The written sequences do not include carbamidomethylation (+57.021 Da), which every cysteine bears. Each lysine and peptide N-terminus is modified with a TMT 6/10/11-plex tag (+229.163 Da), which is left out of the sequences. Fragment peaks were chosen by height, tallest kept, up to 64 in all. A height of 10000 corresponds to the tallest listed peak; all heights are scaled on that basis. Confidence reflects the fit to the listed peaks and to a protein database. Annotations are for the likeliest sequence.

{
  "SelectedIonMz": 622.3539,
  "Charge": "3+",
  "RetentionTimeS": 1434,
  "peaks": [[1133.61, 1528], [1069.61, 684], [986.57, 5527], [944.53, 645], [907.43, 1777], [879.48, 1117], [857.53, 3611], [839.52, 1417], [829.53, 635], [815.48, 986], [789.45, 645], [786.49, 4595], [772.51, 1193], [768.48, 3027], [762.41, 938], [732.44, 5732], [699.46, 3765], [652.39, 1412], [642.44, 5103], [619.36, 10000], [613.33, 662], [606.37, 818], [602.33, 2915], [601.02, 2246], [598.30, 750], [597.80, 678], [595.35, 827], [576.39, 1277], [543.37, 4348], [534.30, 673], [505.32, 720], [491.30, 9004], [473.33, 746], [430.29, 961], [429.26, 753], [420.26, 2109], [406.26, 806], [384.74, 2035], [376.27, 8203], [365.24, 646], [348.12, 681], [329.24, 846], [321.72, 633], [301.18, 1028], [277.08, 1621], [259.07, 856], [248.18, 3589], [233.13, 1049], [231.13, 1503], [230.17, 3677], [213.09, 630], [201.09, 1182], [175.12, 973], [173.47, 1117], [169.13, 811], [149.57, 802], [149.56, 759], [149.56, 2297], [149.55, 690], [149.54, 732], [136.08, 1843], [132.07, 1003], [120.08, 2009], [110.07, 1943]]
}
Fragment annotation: y1 = 376.27; y2 = 491.30; y3 = 619.36; y4 = 732.44; y5 = 879.48; b1 = 329.24; b2 = 430.29; b3 = 543.37; b4 = 642.44; b5 = 699.46; b6 = 786.49; b7 = 857.53; b8 = 986.57; b9 = 1133.61; y3-NH3 = 602.33; y3-H2O^2 = 301.18; y5-CH4SO = 815.48; y6-CH4SO = 944.53; b6-H2O = 768.48; b7-H2O = 839.52; b9-CH4SO = 1069.61; a7 = 829.53; prec-CH4SO^3 = 601.02; internal AE = 201.09; internal EM[Oxidation]-H2O = 259.07; internal EM[Oxidation] = 277.08; internal AEM[Oxidation] = 348.12; whole tag = 230.17
Putative peptide: VTLVGSAEM[Oxidation]LQDK, confident
Taxon: Chaetomium thermophilum; Measured neutral mass: 1864.040 Da

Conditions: The biological material was derived from Thermochaetoides thermophila. Sample details: strain: CGMCC 3.17990; material: mycelium; medium: CCM medium; time: 3 days growth; temperature: 30, 50 and 55 °C mixed in one TMT set; fraction: 1. The peptides result from digestion with trypsin. MS instrument: Q Exactive Plus | fragmentation: HCD.